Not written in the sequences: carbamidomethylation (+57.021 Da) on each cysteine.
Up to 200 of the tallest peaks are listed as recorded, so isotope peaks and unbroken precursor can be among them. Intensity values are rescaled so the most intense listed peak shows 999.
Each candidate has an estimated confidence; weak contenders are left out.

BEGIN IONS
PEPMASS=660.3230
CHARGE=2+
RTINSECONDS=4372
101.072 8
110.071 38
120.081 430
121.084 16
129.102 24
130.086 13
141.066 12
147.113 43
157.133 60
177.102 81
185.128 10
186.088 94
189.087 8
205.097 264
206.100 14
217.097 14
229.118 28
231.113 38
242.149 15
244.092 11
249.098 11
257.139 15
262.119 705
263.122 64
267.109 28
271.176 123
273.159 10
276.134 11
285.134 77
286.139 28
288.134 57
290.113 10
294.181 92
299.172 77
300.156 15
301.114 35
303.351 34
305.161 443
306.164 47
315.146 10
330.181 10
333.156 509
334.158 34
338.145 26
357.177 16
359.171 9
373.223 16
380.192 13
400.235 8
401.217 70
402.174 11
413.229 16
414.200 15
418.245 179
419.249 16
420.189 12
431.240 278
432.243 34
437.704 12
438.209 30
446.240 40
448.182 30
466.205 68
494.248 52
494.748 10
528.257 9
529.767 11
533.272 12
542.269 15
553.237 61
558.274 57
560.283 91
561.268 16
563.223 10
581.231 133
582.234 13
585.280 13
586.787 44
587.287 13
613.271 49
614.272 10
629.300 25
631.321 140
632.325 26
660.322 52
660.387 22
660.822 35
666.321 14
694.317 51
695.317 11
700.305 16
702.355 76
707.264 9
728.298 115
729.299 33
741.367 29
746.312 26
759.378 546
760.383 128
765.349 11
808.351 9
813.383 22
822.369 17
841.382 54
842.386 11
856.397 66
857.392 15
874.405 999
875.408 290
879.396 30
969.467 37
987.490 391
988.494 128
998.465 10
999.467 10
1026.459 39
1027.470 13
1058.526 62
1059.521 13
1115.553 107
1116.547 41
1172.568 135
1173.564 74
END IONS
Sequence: FGGAIDGAAEHFK (99%)
PTMs: none; Chemical formula: C60H86N16O18; Calculated mass: 1318.6306 Da; Backbone bonds with an ion: 12 of 12; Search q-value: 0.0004; Order taken from the database: none
Fragment annotation: 874.405: y8; 262.119: b3; 759.378: y7; 333.156: b4; 305.161: a4; 120.081: Imm-F; 987.490: y9; 875.408: y8 isotope; 431.240: y3; 205.097: b2; 418.245: a5; 631.321: y5; 1172.568: y12; 760.383: y7 isotope; 988.494: y9 isotope; 1115.553: y11; 186.088: GGA internal; 294.181: y2; 560.283: y4; 177.102: a2; 299.172: GGAI internal; 285.134: HF internal; 702.355: y6; 1173.564: y12 isotope; 856.397: y8-H2O; 263.122: b3 isotope; 1058.526: y10; 157.133: AI-CO internal; 558.274: y11^2+; 660.322: parent^2+; 494.248: y9^2+; 306.164: a4 isotope; 586.787: y12^2+; 147.113: y1; 1116.547: y11 isotope; 446.240: b5; 1026.459: b11; 110.071: Imm-H; 660.822: parent^2+ isotope; 432.243: y3 isotope; 334.158: b4 isotope; 741.367: y7-H2O; 286.139: IDG internal; 267.109: EH internal; 229.118: ID internal; 338.145: AEH internal; 632.325: y5 isotope; 129.102: y1-H2O; 561.268: b6; 357.177: GAID internal; 121.084: Imm-F isotope; 413.229: y3-H2O; 419.249: a5 isotope; 542.269: y4-H2O; 242.149: GAI internal; 257.139: HF-CO internal; 300.156: AID internal; 206.100: b2 isotope; 1059.521: y10 isotope; 380.192: y7^2+; 1027.470: b11 isotope; 130.086: y1-NH3; 587.287: y12^2+ isotope; 533.272: a6; 437.704: y8^2+; 244.092: DGA internal; 249.098: EH-H2O internal; 529.767: y10^2+; 185.128: AI internal; 315.146: b4-H2O; 998.465: a11; 999.467: a11 isotope; 494.748: y9^2+ isotope

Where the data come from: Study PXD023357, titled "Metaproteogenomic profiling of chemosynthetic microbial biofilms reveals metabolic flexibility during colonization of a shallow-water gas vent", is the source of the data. Recorded for this sample: organism: microbial mat metagenome (Epsilon- and Gammaproteobacteria); material: filamentous microbial biofilm; setting: shallow-water marine gas vent, about 3 m depth; extract: total protein, Laemmli buffer and urea, in-gel trypsin digest; method: label-free nanoLC-MS/MS, C18, Q Exactive HF, data-dependent acquisition. Digestion protease: trypsin.